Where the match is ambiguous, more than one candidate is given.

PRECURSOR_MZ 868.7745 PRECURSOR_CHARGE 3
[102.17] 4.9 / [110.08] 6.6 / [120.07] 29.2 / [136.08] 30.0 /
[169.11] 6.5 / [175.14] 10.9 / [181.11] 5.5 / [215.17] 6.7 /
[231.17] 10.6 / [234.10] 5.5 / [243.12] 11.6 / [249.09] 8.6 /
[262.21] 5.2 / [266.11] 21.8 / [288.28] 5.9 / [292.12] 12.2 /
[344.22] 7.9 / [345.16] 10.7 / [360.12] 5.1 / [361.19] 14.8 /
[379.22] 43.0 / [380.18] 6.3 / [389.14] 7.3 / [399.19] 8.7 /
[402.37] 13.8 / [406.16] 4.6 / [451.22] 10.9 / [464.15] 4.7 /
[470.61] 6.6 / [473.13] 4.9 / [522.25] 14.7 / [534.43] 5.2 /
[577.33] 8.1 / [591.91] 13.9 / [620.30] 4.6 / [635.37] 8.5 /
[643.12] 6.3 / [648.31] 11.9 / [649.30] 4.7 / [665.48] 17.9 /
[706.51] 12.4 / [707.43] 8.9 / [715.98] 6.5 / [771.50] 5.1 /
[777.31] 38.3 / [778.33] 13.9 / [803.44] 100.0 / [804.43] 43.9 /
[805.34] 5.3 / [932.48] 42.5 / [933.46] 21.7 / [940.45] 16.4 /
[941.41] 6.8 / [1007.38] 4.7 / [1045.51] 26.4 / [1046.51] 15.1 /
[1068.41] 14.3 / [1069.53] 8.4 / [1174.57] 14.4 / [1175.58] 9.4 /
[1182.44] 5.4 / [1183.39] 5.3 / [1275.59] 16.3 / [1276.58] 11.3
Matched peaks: y_7 = 803.44 | y_7 iso1 = 804.43 | b_3 = 379.22 | y_8 = 932.48 | b_7 = 777.31 | immonium Y = 136.08 | immonium F = 120.07 | y_9 = 1045.51 | b_2 = 266.11 | y_8 iso1 = 933.46 | b_11++ = 665.48 | b_8 = 940.45 | y_11 = 1275.59 | y_9 iso1 = 1046.51 | b_3-H2O = 361.19 | y_4 = 522.25 | y_10 = 1174.57 | b_9 = 1068.41 | b_10++ = 591.91 | b_7 iso1 = 778.33 | y_7++ = 402.37 | y_6 = 706.51 | b_6 = 648.31 | y_11 iso1 = 1276.58 | y_1 = 175.14 | y_3 = 451.22 | y_10 iso1 = 1175.58 | b_2-NH3 = 249.09 | y_5 = 635.37 | b_9 iso1 = 1069.53 | b_5 = 577.33 | b_7++ = 389.14 | b_8 iso1 = 941.41 | b_8++ = 470.61 | b_12++ = 715.98 | b_3 iso1 = 380.18 | y_2 = 288.28 | b_10 = 1182.44 | b_13-H2O++ = 771.50 | b_6 iso1 = 649.30 | a_6 = 620.30
Plausible peptides:
* HQIPTAEYQNFTEIEPALAYLR (prob. 99%)
Calculated monoisotopic mass: 2603.3020 Da
Precursor mass error: -0.1 ppm
Share of listed intensity explained: 82%
Backbone bonds with an ion: 19 of 21
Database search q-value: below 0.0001

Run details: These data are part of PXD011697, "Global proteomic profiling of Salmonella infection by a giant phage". Source species: Salmonella phage SPN3US. Sample details: material: cells; medium: M9CA medium with glucose. The proteins had been digested by trypsin. Instrument = Orbitrap Fusion Lumos. MS2 resolution: low (0.5 m/z tolerance).